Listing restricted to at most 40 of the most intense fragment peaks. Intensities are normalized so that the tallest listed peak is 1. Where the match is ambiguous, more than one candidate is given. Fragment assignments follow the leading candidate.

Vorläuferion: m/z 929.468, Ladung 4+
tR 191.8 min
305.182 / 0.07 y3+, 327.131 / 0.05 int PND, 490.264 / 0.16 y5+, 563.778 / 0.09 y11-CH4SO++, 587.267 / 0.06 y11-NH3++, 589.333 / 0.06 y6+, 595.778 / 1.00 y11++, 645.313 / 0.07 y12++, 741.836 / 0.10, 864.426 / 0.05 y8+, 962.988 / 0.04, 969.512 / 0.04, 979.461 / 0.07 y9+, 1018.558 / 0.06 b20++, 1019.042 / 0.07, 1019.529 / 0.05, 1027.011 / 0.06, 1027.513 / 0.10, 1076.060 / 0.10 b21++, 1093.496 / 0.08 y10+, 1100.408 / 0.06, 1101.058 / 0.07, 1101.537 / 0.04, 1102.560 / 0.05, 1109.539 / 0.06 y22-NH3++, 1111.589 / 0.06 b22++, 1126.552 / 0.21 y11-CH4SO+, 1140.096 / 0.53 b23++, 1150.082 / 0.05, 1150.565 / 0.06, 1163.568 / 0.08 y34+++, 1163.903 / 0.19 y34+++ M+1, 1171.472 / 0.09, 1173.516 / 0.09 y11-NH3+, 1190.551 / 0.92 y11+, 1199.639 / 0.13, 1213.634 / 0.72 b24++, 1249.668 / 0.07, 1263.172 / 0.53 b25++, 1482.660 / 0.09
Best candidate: LLYDLADQLHAAVGASRAAVDAGFVPNDM[Oxidation]QVGQTGK - good, 90%
Formula: C161H256N46O53S; Theoretical neutral mass: 3713.8472 Da; Intensity explained: 82%; Source protein: Electron transfer flavoprotein subunit alpha, mitochondrial (Etfa, Q99LC5); Order not fixed by the main ion series: Y3-V20, M29-Q30, G32-Q33, T34-K36

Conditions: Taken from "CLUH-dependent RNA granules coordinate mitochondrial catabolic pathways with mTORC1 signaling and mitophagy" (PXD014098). Material from Mus musculus was analysed. The sample: material: primary hepatocytes; genotype: liver-specific Cluh knockout. Cleaved with trypsin. Data were collected with HCD fragmentation on Q Exactive.